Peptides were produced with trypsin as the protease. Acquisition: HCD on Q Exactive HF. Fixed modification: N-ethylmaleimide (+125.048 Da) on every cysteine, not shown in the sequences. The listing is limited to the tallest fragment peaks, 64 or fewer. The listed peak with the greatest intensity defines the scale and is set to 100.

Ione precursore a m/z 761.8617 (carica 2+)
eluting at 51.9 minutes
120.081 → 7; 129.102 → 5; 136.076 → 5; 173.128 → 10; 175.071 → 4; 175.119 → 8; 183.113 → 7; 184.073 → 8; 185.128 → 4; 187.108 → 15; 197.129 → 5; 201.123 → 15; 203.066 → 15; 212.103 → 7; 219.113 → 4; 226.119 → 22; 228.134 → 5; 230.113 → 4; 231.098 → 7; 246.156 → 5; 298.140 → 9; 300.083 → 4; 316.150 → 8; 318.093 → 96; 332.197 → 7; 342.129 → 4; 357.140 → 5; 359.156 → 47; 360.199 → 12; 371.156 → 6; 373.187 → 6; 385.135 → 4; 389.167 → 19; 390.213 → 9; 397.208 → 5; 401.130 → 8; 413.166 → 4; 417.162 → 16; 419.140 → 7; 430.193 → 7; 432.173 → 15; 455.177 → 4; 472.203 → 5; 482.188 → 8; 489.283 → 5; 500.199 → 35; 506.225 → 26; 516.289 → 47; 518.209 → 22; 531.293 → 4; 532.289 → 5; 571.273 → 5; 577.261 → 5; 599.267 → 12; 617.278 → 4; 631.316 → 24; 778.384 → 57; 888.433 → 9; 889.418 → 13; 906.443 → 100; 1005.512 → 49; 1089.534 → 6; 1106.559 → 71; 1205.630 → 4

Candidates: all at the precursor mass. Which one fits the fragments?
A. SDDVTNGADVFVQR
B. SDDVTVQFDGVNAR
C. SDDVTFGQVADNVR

B fits best. The counts of b and y ions that match are 8 for A, 15 for B and 8 for C.

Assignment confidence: 0.99
Fragment ions: {"120.08": "immonium F", "173.13": "internal VT-CO", "175.07": "a2", "175.12": "y1", "183.11": "internal VT-H2O", "201.12": "internal VT", "203.07": "b2", "228.13": "internal VQ", "246.16": "y2", "298.14": "internal DVT-H2O", "300.08": "b3-H2O", "316.15": "internal DVT", "318.09": "b3", "360.20": "y3", "389.17": "a4", "417.16": "b4", "500.20": "b5-H2O", "516.29": "y5", "518.21": "b5", "599.27": "b6-H2O", "617.28": "b6", "631.32": "y6", "778.38": "y7", "888.43": "y8-H2O", "889.42": "y8-NH3", "906.44": "y8", "1005.51": "y9", "1089.53": "y10-NH3", "1106.56": "y10", "1205.63": "y11"}